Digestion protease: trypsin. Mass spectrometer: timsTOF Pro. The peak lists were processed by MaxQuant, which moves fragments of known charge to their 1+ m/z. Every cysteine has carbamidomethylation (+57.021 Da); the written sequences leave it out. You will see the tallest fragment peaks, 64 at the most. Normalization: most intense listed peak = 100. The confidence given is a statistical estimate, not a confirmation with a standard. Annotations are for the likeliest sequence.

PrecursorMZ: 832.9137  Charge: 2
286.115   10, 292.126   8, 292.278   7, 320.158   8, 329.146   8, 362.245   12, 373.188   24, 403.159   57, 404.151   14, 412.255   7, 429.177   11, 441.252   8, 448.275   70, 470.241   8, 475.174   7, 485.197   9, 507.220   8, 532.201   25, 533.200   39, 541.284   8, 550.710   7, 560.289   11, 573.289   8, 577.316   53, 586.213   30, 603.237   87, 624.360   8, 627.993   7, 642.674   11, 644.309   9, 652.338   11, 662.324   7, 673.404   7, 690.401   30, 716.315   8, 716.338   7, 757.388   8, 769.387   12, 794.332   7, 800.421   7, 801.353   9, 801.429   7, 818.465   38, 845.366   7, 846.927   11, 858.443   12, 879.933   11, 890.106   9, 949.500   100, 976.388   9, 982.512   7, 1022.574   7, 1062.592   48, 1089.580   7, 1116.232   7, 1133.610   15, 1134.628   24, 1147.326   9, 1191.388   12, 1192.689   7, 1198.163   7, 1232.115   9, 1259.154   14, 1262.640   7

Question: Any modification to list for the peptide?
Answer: Yes; cyclisation to pyroglutamate on the N-terminus.

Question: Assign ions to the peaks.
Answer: y(4) at 448.275; y(5) +E at 577.316; y(6) +L at 690.401; y(7) +Q at 818.465; y(8) +M at 949.500; y(9) +L at 1062.592; y(10) +A at 1133.610; b(3) +[-17.0265]-QYQ at 403.159; b(4) +E at 532.201; b(5) +A at 603.237; b(6) +L at 716.315; y(5)-NH3 at 560.289; y(7)-NH3 at 801.429; b(5)-NH3 at 586.213; int. YQ at 292.126; int. QEA at 329.146; int. LMQ at 373.188

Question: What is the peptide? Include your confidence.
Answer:
#1 [-17.0265]-QYQEALMQLESTLK [0.99]

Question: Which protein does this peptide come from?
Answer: Cytochrome P450 20A1 (Cyp20a1, Q8BKE6), residues 223 to 236.

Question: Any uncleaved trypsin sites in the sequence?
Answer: No.

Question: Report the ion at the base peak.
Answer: At m/z 949.500: y(8), corresponding to the last 8 residues (MQLESTLK), charge 1+.